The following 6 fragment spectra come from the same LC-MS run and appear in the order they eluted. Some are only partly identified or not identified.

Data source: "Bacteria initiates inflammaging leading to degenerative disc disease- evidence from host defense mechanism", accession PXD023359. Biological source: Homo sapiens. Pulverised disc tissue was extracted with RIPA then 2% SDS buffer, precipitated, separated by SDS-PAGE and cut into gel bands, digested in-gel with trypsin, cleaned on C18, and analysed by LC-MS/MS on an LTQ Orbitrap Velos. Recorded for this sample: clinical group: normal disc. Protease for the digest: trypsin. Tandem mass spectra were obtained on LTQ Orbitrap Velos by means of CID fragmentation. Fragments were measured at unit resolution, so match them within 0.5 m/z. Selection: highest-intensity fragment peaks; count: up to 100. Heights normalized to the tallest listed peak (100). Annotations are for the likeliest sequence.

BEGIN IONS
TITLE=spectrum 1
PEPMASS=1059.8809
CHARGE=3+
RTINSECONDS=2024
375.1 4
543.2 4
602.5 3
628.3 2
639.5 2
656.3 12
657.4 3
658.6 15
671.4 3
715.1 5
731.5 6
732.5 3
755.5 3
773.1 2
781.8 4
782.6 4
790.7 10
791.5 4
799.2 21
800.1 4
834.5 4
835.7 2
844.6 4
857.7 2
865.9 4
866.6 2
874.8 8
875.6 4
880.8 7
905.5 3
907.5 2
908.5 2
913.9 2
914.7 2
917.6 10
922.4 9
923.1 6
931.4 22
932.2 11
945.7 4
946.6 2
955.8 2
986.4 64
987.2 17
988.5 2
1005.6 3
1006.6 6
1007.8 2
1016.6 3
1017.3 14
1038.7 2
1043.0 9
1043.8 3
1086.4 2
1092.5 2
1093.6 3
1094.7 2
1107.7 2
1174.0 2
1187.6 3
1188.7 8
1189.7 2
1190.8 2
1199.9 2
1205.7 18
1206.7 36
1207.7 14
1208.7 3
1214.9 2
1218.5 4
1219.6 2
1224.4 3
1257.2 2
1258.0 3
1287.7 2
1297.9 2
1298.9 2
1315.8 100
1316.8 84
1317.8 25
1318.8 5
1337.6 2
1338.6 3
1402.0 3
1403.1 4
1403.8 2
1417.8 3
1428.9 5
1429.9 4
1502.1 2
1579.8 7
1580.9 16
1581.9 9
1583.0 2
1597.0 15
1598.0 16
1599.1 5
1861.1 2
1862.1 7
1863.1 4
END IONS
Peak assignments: y(5) at 602.5, y(12)(2+) at 658.6, y(13)(2+) at 715.1, y(6) at 731.5, y(6) 13C at 732.5, y(15)-NH3(2+) or b(14)(2+) at 790.7, y(15)(2+) at 799.2, y(7) at 844.6, y(16)(2+) at 880.8, b(17)(2+) at 931.4, y(8) at 945.7, y(8) 13C at 946.6, y(18)(2+) at 986.4, b(9) at 1006.6, b(9) 13C at 1007.8, y(9) at 1016.6, y(19)(2+) at 1043.0, b(10) at 1093.6, b(10) 13C at 1094.7, b(21)-H2O(2+) at 1107.7, b(11)-H2O at 1188.7, b(11) at 1206.7, b(11) 13C at 1207.7, y(12) at 1315.8, y(12) 13C at 1316.8, b(26)(2+) at 1402.0, y(25)(2+) at 1403.1, b(13) at 1417.8, y(13) at 1428.9, y(13) 13C at 1429.9, b(28)(2+) at 1502.1, b(14) at 1580.9, b(14) 13C at 1581.9, y(15) at 1597.0, y(15) 13C at 1598.0, b(17) at 1862.1, b(17) 13C at 1863.1
Best match: VN[Deamidated]SAYQDKVSLPNYPAIPSDATLEVQSLR via the M+1 peak
Conf.: about even
Competing matches: VNSAYQDKVSLPN[Deamidated]YPAIPSDATLEVQSLR via the M+1 peak, about even
Precursor neutral mass: 3176.621 Da (M+1 peak)

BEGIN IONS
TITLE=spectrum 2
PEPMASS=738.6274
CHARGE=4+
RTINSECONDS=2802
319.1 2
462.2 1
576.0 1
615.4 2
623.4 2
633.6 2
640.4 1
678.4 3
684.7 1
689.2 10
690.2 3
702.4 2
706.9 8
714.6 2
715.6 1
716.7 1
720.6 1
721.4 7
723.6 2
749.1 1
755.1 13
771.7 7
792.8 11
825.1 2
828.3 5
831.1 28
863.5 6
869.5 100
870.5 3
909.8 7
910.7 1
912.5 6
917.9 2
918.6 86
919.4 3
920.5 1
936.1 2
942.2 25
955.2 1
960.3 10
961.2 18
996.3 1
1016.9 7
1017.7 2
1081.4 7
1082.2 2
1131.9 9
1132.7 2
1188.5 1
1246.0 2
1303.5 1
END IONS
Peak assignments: y(5) at 615.4, y(16)(3+) at 678.4, y(6) at 714.6, y(17)(3+) at 721.4, y(18)(3+) at 755.1, y(12)(2+) at 771.7, y(19)(3+) at 792.8, y(13)(2+) at 828.3, y(20)(3+) at 831.1, y(21)(3+) at 869.5, y(14)(2+) at 909.8, y(22)(3+) at 918.6, y(23)(3+) at 942.2, y(15)(2+) at 960.3, y(24)(3+) at 961.2, y(16)(2+) at 1016.9, y(17)(2+) at 1081.4, y(18)(2+) at 1131.9, y(9)-H2O at 1132.7
Best match: AGAFDDLTELTYLYLDH[Carbamidomethyl]NKVTELPR
Conf.: more likely than not
Competing matches: none found
Precursor neutral mass: 2950.480 Da

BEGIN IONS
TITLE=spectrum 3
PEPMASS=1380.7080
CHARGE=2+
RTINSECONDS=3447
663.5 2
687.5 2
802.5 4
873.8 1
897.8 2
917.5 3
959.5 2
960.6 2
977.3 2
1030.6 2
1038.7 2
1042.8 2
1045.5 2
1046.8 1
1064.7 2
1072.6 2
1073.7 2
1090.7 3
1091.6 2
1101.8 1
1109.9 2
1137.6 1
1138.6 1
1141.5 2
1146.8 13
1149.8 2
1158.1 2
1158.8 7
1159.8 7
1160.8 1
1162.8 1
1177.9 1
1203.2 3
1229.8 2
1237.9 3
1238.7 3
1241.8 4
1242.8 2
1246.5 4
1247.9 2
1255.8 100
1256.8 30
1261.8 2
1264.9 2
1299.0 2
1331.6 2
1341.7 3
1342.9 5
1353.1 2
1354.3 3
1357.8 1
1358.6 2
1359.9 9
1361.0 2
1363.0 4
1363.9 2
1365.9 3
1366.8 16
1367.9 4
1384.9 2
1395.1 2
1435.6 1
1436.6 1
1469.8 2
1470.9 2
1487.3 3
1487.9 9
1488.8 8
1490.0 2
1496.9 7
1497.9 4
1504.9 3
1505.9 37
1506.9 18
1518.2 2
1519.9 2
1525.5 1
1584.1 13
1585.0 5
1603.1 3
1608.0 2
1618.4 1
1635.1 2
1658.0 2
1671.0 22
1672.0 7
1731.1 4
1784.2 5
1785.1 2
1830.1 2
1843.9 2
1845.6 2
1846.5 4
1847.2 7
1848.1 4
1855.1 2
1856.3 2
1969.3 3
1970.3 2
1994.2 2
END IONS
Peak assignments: y(7) at 802.5, y(8) at 917.5, y(9) at 1030.6, b(9) at 1090.7, b(9) 13C at 1091.6, y(11) at 1158.8, y(12) at 1255.8, y(12) 13C at 1256.8, b(12)-H2O at 1359.9, b(12)-H2O 13C at 1361.0, y(13)-H2O at 1365.9, y(13)-NH3 at 1366.8, y(13)-NH3 13C at 1367.9, b(13)-H2O at 1487.9, y(14) at 1496.9, y(14) 13C at 1497.9, b(13) at 1505.9, b(13) 13C at 1506.9, y(15) at 1584.1, y(16) at 1671.0, y(16) 13C at 1672.0, b(16) at 1731.1, y(17) at 1784.2, y(17) 13C at 1785.1, y(18) at 1855.1, y(18) 13C at 1856.3, y(19) at 1969.3, y(19) 13C at 1970.3
Best match: WLYLSENALSSLQPGALDDVE[Methyl]NLAK
Conf.: more likely than not
Competing matches: none found
Precursor neutral mass: 2759.401 Da

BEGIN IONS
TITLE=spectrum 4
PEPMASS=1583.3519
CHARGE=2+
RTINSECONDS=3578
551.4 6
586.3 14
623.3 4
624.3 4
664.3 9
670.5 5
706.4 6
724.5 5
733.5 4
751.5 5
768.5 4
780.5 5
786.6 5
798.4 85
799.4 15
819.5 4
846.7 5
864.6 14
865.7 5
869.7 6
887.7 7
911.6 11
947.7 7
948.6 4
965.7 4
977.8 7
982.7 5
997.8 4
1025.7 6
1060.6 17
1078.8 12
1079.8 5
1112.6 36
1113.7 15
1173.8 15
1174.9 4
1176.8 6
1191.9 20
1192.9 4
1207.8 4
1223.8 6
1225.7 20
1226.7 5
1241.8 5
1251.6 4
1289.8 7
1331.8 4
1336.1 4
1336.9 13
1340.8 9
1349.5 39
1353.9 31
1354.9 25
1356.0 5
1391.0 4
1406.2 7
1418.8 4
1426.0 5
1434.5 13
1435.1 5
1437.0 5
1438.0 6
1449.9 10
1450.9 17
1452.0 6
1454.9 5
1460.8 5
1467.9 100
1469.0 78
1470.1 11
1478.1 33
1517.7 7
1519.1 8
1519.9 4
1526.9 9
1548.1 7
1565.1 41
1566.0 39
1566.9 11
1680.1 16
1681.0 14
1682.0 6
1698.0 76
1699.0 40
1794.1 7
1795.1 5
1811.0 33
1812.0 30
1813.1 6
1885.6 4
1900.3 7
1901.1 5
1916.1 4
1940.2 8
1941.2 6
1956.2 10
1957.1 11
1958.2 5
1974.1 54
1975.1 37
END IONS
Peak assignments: y(4) at 586.3, b(7) at 664.3, b(8)-H2O at 733.5, b(8) at 751.5, y(6)-H2O at 780.5, y(6) at 798.4, y(6) 13C at 799.4, b(9)-H2O at 846.7, b(9) at 864.6, b(9) 13C at 865.7, y(7) at 911.6, b(10) at 977.8, y(8) at 1025.7, b(11)-H2O at 1060.6, b(11) at 1078.8, b(11) 13C at 1079.8, y(9) at 1112.6, y(9) 13C at 1113.7, b(12)-H2O at 1173.8, b(12) at 1191.9, b(12) 13C at 1192.9, y(10) at 1225.7, y(10) 13C at 1226.7, b(13)-H2O at 1336.9, y(23)-H2O(2+) at 1340.8, y(11) at 1353.9, b(13) at 1354.9, b(13) 13C at 1356.0, b(14)-H2O at 1449.9, b(14)-NH3 or y(12)-H2O at 1450.9, b(14) at 1467.9, b(14) 13C at 1469.0, y(26)(2+) at 1478.1, y(27)(2+) at 1526.9, b(15)-H2O at 1565.1, b(15)-H2O 13C at 1566.0, b(16)-H2O at 1680.1, b(16) at 1698.0, y(15) at 1812.0, b(17) at 1813.1
Best match: LPSGLPVSLLTLYLDN[Deamidated]N[Deamidated]KISNIPDEYFK
Conf.: highly likely
Competing matches: none found
Modified residues: deamidation on N16 and deamidation on N17 | Formula: C147H229N31O46 | Error: +11.4 ppm | Precursor neutral mass: 3164.689 Da | Stretches of unproven order: S3-V7, D15-N16, P23-D24, E25-K28

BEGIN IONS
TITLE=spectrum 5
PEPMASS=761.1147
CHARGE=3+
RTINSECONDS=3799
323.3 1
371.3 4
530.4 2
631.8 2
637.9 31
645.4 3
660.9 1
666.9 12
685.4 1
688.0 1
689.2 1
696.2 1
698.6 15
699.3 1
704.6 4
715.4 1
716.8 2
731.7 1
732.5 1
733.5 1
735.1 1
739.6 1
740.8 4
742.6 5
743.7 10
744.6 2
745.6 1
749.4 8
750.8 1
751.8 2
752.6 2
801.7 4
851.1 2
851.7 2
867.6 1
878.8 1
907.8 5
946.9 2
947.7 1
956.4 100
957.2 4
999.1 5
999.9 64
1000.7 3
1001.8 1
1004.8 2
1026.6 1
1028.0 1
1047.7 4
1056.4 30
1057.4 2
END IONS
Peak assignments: b(4) at 371.3, y(4) at 530.4, y(16)(3+) at 637.9, y(5) at 645.4, y(17)(3+) at 666.9, y(18)-H2O(3+) at 698.6, y(18)(3+) at 704.6, y(13)(2+) at 801.7, y(14)(2+) at 851.1, y(16)(2+) at 956.4, y(17)(2+) at 999.9, y(18)(2+) at 1056.4
Best match: GLLSPLVNLFILQLN[Deamidated]N[Deamidated]NKIR
Conf.: about even
Competing matches: GLLSPLVNLFILQ[Deamidated]LNN[Deamidated]NKIR, less likely; GLLSPLVNLFILQLN[Deamidated]NN[Deamidated]KIR, less likely; GLLSPLVN[Deamidated]LFILQLNN[Deamidated]NKIR, less likely
Precursor neutral mass: 2280.322 Da

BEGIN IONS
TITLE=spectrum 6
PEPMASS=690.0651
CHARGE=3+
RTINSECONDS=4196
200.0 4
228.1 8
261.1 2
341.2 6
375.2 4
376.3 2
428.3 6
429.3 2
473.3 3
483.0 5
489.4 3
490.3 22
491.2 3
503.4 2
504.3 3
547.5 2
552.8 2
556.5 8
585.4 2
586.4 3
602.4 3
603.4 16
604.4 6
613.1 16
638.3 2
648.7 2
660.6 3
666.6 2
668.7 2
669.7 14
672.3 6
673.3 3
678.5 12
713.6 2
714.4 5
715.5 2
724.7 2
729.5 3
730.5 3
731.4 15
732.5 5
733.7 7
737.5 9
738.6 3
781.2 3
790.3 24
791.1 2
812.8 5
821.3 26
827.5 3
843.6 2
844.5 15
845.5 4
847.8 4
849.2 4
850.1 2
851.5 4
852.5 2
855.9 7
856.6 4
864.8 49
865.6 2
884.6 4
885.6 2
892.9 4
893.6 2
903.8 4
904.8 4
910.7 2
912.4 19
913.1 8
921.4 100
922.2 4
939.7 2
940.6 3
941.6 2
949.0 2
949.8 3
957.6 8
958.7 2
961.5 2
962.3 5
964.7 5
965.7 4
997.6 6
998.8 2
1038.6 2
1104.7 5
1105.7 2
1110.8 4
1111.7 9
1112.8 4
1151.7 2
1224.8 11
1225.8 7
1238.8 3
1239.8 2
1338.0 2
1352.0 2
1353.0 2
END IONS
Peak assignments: b(12)(3+) at 490.3, b(9)(2+) at 556.5, b(10)(2+) at 613.1, y(11)(2+) at 669.7, b(6)-NH3 at 714.4, b(6)-NH3 13C at 715.5, b(6) at 731.4, b(6) 13C at 732.5, y(7) at 844.5, y(7) 13C at 845.5, y(8) at 957.6, y(8) 13C at 958.7, b(9) at 1111.7, b(9) 13C at 1112.8, b(10) at 1224.8, b(10) 13C at 1225.8, y(11) at 1338.0
Best match: K[Methyl]C[Carbamidomethyl]IMLASRHLFPIQVIK
Conf.: about even
Competing matches: none found
Precursor neutral mass: 2067.173 Da